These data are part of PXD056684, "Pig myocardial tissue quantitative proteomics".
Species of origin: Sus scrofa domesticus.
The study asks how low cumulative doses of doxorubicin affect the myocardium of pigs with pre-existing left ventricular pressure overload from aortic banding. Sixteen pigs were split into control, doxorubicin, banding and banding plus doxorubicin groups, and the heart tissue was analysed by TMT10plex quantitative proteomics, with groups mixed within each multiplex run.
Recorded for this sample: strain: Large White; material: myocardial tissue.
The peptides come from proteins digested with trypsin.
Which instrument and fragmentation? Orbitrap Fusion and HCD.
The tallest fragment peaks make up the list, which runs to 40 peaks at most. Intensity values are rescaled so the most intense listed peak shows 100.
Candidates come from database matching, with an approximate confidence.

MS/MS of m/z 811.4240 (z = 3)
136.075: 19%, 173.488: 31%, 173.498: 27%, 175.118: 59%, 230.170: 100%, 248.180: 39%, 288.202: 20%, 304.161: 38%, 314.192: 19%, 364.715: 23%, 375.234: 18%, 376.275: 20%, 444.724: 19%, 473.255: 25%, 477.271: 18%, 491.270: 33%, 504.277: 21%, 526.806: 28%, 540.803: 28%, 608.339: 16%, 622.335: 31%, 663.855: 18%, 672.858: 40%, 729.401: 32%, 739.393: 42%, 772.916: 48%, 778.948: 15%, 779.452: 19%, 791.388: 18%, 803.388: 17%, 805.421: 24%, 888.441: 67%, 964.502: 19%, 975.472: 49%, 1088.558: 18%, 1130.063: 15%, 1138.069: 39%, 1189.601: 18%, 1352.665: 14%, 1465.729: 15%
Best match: (tmt)-GPSREPQVYTLSPSAEELSR
ID confidence: near certain
PTMs: a TMT 6/10/11-plex tag on the N-terminus
Theoretical neutral mass: 2431.2546 Da
Error: -1.8 ppm
Matched intensity: 67%
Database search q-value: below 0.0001
Observed mass: 2431.250 Da
Residues whose order the peaks leave open: G1-R4, E5-Q7, S14-E16, L18-S19
Matched peaks:
m/z 136.075: immonium Y
m/z 175.118: y1
m/z 230.170: cleaved tag
m/z 314.192: b4++
m/z 375.234: y3
m/z 444.724: y8++
m/z 477.271: internal VYTL
m/z 491.270: b7++
m/z 504.277: y4
m/z 540.803: b8++
m/z 622.335: b9++
m/z 663.855: b10-H2O++
m/z 672.858: b10++
m/z 729.401: b11++
m/z 739.393: b5-NH3
m/z 772.916: b12++
m/z 791.388: y7
m/z 805.421: p-H2O+++
m/z 888.441: y8
m/z 964.502: b7-NH3
m/z 975.472: y9
m/z 1088.558: y10
m/z 1189.601: y11
m/z 1352.665: y12